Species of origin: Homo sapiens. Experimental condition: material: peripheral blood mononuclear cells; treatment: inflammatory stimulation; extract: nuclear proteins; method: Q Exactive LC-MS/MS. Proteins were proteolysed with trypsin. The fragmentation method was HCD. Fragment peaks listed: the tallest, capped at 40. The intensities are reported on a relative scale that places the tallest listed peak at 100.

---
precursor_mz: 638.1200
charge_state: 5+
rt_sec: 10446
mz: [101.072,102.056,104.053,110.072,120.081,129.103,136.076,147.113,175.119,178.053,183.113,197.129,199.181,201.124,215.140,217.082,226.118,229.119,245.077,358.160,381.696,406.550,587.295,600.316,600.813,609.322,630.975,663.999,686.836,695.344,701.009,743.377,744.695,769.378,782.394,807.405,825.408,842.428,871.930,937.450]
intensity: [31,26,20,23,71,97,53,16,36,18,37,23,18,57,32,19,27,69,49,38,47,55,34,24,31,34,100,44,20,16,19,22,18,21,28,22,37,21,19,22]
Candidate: IDEINKELNQVMEQLGDARIDRQESSR (high, 90%)
Molecular formula: C130H220N42O49S
Calculated monoisotopic mass: 3185.5735 Da
Error: -3.1 ppm
Species: Homo sapiens
Observed mass: 3185.564 Da
Order taken from the database: I1-D2, I4-K6, N9-Q10, E13-L15, G16-D17, A18-D21, R22-S26
Assignments: 175.119: y1, 381.696: y6 2+, 609.322: y10 2+, 406.550: y10 3+, 695.344: y12 2+, 587.295: y15 3+, 630.975: y16 3+, 663.999: y17 3+, 744.695: y19 3+, 782.394: y20 3+, 825.408: y21 3+, 229.119: b2, 358.160: b3, 842.428: b7, 600.316: y10-H2O 2+, 600.813: y10-NH3 2+, 686.836: y12-NH3 2+, 743.377: y13-NH3 2+, 807.405: y14-NH3 2+, 871.930: y15-NH3 2+, 937.450: y16-NH3 2+, 201.124: a2, 217.082: int ES, 245.077: int DE, 101.072: Imm-Q, 102.056: Imm-E, 104.053: Imm-M